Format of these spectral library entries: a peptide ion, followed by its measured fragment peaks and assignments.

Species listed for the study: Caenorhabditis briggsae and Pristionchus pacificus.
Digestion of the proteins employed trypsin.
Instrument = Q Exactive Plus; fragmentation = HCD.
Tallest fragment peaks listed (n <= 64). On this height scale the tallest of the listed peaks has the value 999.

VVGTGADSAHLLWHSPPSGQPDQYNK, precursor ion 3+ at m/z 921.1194
  199.144 [462] "b2"
  256.166 [101] "b3"
  261.156 [85] "y2"
  312.191 [63]
  357.213 [89] "b4"
  424.219 [76] "y3"
  552.277 [159] "y4"
  615.792 [999] "y11^2"
  623.802 [58]
  659.310 [134] "y12^2"
  667.321 [66]
  667.821 [83]
  708.871 [105]
  722.883 [145] "b14^2"
  723.372 [100]
  727.834 [88] "y13^2"
  743.877 [58]
  757.387 [53] "b15-H2O^2"
  764.356 [227] "y6"
  766.386 [309] "b15^2"
  802.711 [65]
  820.877 [57] "y14^2"
  836.064 [90] "y23^3"
  836.723 [54]
  849.062 [180]
  855.072 [475] "y24^3"
  877.420 [66] "y15^2"
  882.090 [86]
  888.099 [164] "y25^3"
  909.450 [125]
  912.398 [84]
  915.119 [292] "precursor-H2O^3"
  933.963 [68] "y16^2"
  949.441 [60] "y8"
  999.993 [82]
  1002.502 [63] "y17^2"
  1002.988 [97]
  1008.505 [72] "b11"
  1081.521 [128] "y19^2"
  1106.035 [92]
  1109.543 [58]
  1110.507 [64]
  1121.584 [76] "b12"
  1133.523 [181] "y10"
  1139.047 [143] "y20^2"
  1174.559 [110] "y21^2"
  1194.566 [63] "y22-NH3^2"
  1203.072 [312] "y22^2"
  1230.575 [679] "y11"
  1253.583 [127] "y23^2"
  1273.086 [96] "y24-H2O^2"
  1273.603 [228] "y24-NH3^2"
  1274.085 [198]
  1282.113 [967] "y24^2"
  1283.586 [322]
  1307.670 [92] "b13"
  1309.130 [53]
  1317.619 [244] "y12"
  1331.633 [92] "y25^2"
  1333.634 [82]
  1444.726 [58] "b14"
  1513.743 [71] "b15-H2O"
  1531.782 [179] "b15"
  1532.762 [95]
Posterior probability: 0.99

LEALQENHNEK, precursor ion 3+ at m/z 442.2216
  101.071 [257] "imm Q"
  102.056 [194] "imm E"
  110.072 [379] "imm H"
  114.092 [59]
  116.071 [66]
  120.081 [129]
  129.102 [429] "y1-H2O"
  130.087 [194] "y1-NH3"
  133.043 [58]
  136.076 [158]
  138.066 [78]
  143.082 [93]
  147.113 [672] "y1"
  155.082 [51]
  156.077 [84]
  157.134 [455] "int AL-CO"
  159.076 [61]
  161.092 [80]
  171.077 [93]
  173.092 [103] "int EA-CO"
  175.119 [54]
  183.076 [55] "int EA-H2O"
  185.129 [171] "int AL"
  189.087 [55]
  197.127 [75]
  199.108 [55]
  200.048 [61]
  201.087 [178] "int EA"
  215.139 [999] "a2"
  235.144 [66]
  242.150 [102] "int LQ"
  243.134 [544] "b2"
  244.166 [54]
  258.108 [51] "int QE"
  266.162 [293]
  267.147 [100]
  278.125 [175]
  284.172 [811]
  286.643 [67]
  294.180 [74]
  296.135 [957]
  313.187 [89] "int ALQ"
  314.142 [221]
  314.173 [73] "b3"
  389.196 [119]
  424.231 [331]
  434.207 [72]
  449.704 [232] "y7^2"
  488.727 [73]
  506.247 [389] "y8^2"
  527.256 [70] "y4"
  529.275 [82]
  533.254 [97] "y9-NH3^2"
  541.766 [782] "y9^2"
  569.250 [52]
  572.277 [57]
  588.768 [64]
  597.282 [352] "y10-H2O^2"
  606.288 [338] "y10^2"
  635.341 [60]
  641.299 [143] "y5"
  770.342 [244] "y6"
  881.380 [188] "y7-NH3"
  898.406 [217] "y7"
Posterior probability: 0.99

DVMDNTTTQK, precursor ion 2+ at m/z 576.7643
  84.081 [95] "imm K-NH3"
  86.097 [97]
  88.040 [59] "a1"
  96.465 [113]
  96.471 [48]
  101.108 [31] "imm K"
  102.055 [32]
  104.053 [308] "imm M"
  104.271 [32]
  110.072 [58]
  120.166 [31]
  125.106 [26]
  128.780 [28]
  129.103 [185] "y1-H2O"
  130.087 [47] "y1-NH3"
  136.076 [48]
  136.881 [33]
  143.118 [52]
  147.113 [143] "y1"
  160.079 [38]
  167.055 [34]
  169.098 [33]
  175.120 [50]
  187.108 [999] "a2"
  187.125 [60]
  210.025 [43]
  213.088 [32]
  215.103 [465] "b2"
  219.081 [29] "int MD-CO"
  226.119 [33]
  226.155 [59]
  226.820 [40]
  239.095 [64]
  242.151 [29]
  244.166 [357]
  247.075 [60] "int MD"
  258.145 [41] "y2-NH3"
  314.171 [79]
  317.504 [30]
  339.319 [29]
  343.233 [43]
  355.069 [184]
  361.197 [98]
  376.220 [53] "y3"
  400.215 [44]
  434.176 [36]
  459.007 [34]
  461.203 [58] "y8-NH3^2"
  469.718 [50] "y8^2"
  477.267 [39] "y4"
  568.274 [55]
  617.621 [34]
  651.697 [37]
  692.358 [164] "y6"
  737.668 [33]
  789.372 [44] "y7-H2O"
  790.364 [94] "y7-NH3"
  807.383 [353] "y7"
  921.390 [39] "y8-NH3"
  938.425 [552] "y8"
Posterior probability: 0.99

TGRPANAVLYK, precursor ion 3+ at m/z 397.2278
  84.045 [172]
  84.081 [276] "imm K-NH3"
  86.097 [999] "imm L/I"
  87.056 [110] "imm N"
  88.040 [45]
  102.055 [108]
  104.053 [71]
  110.072 [48]
  120.081 [239]
  129.102 [352] "y1-H2O"
  130.086 [247] "y1-NH3"
  134.993 [55]
  136.076 [308] "imm Y"
  138.055 [46]
  143.118 [62] "int AV-CO"
  147.113 [528] "y1"
  157.134 [41]
  158.092 [49] "b3^2"
  171.113 [37] "int AV"
  173.129 [54]
  175.119 [74]
  185.165 [427] "int VL-CO"
  186.088 [48] "int AN"
  199.181 [74]
  201.124 [83]
  207.113 [39]
  213.160 [123] "int VL"
  228.140 [72]
  229.119 [48]
  249.160 [101] "int LY-CO"
  277.155 [39] "int LY"
  292.165 [43] "y2-H2O"
  299.158 [112] "b6^2"
  310.176 [322] "y2"
  312.167 [106]
  315.177 [52] "b3"
  320.680 [54]
  325.672 [38] "b7-H2O^2"
  326.167 [67] "b7-NH3^2"
  334.678 [93] "b7^2"
  361.701 [148]
  364.696 [39]
  366.206 [81]
  387.724 [44]
  388.225 [61]
  417.245 [41]
  422.214 [76]
  423.262 [302] "y3"
  423.719 [73]
  479.236 [234]
  483.268 [115] "b5"
  488.240 [243]
  496.265 [38]
  522.332 [102] "y4"
  536.310 [79]
  537.776 [173]
  544.815 [206] "y10^2"
  569.244 [50]
  574.307 [46]
  593.367 [66] "y5"
  597.311 [175] "b6"
  640.353 [55] "a7"
  668.348 [159] "b7"
  846.429 [66]
Posterior probability: 0.99

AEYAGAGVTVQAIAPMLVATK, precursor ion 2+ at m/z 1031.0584
  147.113 [75] "y1"
  173.128 [75] "int VT-CO"
  201.087 [103] "b2"
  201.123 [74] "int VT"
  210.025 [72]
  212.164 [85]
  244.166 [86]
  248.161 [96] "y2"
  268.165 [72]
  319.198 [316] "y3"
  328.197 [63]
  356.193 [96]
  364.151 [279] "b3"
  418.266 [150] "y4"
  435.190 [94] "b4"
  447.187 [66]
  474.200 [74] "b5-H2O"
  492.209 [176] "b5"
  512.288 [64] "int PMLVA"
  518.225 [68]
  519.255 [96]
  535.249 [105] "a6"
  545.234 [68] "b6-H2O"
  563.245 [221] "b6"
  566.364 [100]
  592.274 [71] "a7"
  602.263 [102] "b7-H2O"
  603.302 [62]
  613.330 [61]
  617.295 [92]
  620.265 [249] "b7"
  621.278 [84]
  648.299 [73]
  673.357 [101]
  691.341 [129] "a8"
  701.323 [153] "b8-H2O"
  719.337 [360] "b8"
  759.444 [774] "y7"
  802.373 [224] "b9-H2O"
  803.390 [102]
  820.385 [155] "b9"
  830.484 [644] "y8"
  901.446 [150] "b10-H2O"
  919.457 [74] "b10"
  939.499 [95]
  943.566 [347] "y9"
  1014.605 [496] "y10"
  1022.045 [87] "precursor-H2O^2"
  1022.556 [190]
  1026.504 [62]
  1047.520 [70] "b11"
  1118.553 [109] "b12"
  1125.646 [162]
  1142.661 [681] "y11"
  1213.658 [68]
  1231.630 [69] "b13"
  1232.641 [73] "b13 13C"
  1241.735 [400] "y12"
  1303.664 [63]
  1342.780 [999] "y13"
  1441.847 [123] "y14"
  1498.866 [460] "y15"
  1569.903 [86] "y16"
  1626.928 [151] "y17"
Posterior probability: 0.99

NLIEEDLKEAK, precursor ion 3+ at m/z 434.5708
  102.056 [60] "imm E"
  129.102 [233] "y1-H2O"
  130.087 [65] "y1-NH3"
  136.076 [272]
  141.102 [69]
  147.113 [115] "y1"
  155.118 [124]
  167.119 [37]
  175.119 [39]
  183.113 [199]
  192.015 [73]
  195.113 [43]
  199.181 [104] "int LI-CO"
  200.140 [999] "a2"
  201.124 [30] "y2-NH3"
  209.165 [30]
  215.139 [254] "int IE-CO"
  218.150 [215] "y2"
  227.175 [45] "int LI"
  228.134 [215] "b2"
  231.097 [30]
  233.092 [49]
  237.160 [34]
  241.082 [30]
  243.134 [228] "int IE"
  261.087 [30]
  278.113 [151]
  279.171 [94]
  282.182 [35]
  294.689 [349] "y5^2"
  307.165 [79]
  329.181 [57] "y3-H2O"
  341.218 [43] "b3"
  345.224 [82]
  347.194 [57] "y3"
  352.203 [48] "y6^2"
  358.860 [32] "y9^3"
  393.879 [33]
  399.882 [60]
  407.719 [88] "y7-H2O^2"
  416.724 [108] "y7^2"
  423.220 [204]
  472.241 [499] "y8-H2O^2"
  475.287 [96] "y4"
  476.263 [123]
  481.246 [342] "y8^2"
  487.202 [31] "int IEED"
  537.788 [419] "y9^2"
  588.371 [65] "y5"
  589.351 [116]
  594.331 [40] "y10^2"
  599.321 [29]
  672.405 [45]
  680.275 [46]
  703.395 [131] "y6"
  726.331 [26]
  744.339 [31]
  755.410 [64]
  814.431 [39] "y7-H2O"
  832.442 [242] "y7"
  857.417 [26]
  943.468 [38] "y8-H2O"
  961.484 [183] "y8"
  971.459 [32]
Posterior probability: 0.99